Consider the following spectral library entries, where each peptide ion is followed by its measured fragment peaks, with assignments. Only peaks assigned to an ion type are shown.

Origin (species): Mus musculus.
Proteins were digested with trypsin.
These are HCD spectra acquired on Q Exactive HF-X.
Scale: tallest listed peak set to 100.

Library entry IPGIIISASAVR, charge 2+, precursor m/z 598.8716
86.097 98 imm. L/I
155.081 60 internal-PG
175.119 25 y1
183.149 23 a2
211.144 16 b2
268.165 100 b3
353.255 51 a4
381.249 61 b4
432.258 10 y4
466.337 9 a5
494.334 17 b5
542.331 39 y11 2+
590.325 67 y6
685.405 39 y7-H2O
703.409 87 y7
798.489 58 y8-H2O
816.493 82 y8
929.581 9 y9
986.600 55 y10
1083.650 15 y11
Probability correct: 0.99